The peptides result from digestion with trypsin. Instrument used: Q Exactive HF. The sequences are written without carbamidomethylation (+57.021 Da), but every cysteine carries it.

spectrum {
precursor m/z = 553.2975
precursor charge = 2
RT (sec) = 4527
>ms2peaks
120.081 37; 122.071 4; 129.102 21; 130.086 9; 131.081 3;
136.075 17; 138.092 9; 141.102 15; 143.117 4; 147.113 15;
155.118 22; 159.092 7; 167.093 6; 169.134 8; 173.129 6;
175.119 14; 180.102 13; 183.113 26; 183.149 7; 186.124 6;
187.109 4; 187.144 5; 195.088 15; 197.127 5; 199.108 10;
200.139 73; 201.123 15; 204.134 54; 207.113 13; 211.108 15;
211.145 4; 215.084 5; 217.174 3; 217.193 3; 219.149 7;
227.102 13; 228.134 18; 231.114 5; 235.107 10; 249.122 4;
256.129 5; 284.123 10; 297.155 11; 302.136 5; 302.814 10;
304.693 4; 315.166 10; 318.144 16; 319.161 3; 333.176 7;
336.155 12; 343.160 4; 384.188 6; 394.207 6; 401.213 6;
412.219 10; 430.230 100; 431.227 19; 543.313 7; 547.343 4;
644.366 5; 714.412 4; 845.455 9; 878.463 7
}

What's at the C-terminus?
Lysine, K.

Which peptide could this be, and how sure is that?
NLSFTIPEGK
Confidence in the match: firm, 99%

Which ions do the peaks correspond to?
120.08 [Imm-F] | 129.10 [y1-H2O] | 130.09 [y1-NH3] | 147.11 [y1] | 173.13 [internal-LS-CO] | 183.11 [internal-LS-H2O] | 183.15 [internal-IP-CO] | 186.12 [y2-H2O] | 187.11 [y2-NH3] | 199.11 [internal-PE-CO] | 200.14 [a2] | 201.12 [internal-LS] | 204.13 [y2] | 207.11 [internal-SF-CO] | 211.11 [b2-NH3] | 211.15 [internal-IP] | 227.10 [internal-PE] | 228.13 [b2] | 231.11 [internal-FT-H2O] | 235.11 [internal-SF] | 249.12 [internal-FT] | 284.12 [internal-PEG] | 297.16 [b3-H2O] | 315.17 [b3] | 318.14 [internal-SFT-H2O] | 333.18 [y3] | 336.16 [internal-SFT] | 412.22 [y4-H2O] | 430.23 [y4] | 543.31 [y5] | 644.37 [y6] | 878.46 [y8]

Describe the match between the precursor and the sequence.
Error -1.0 ppm vs. calculated m/z 553.2980.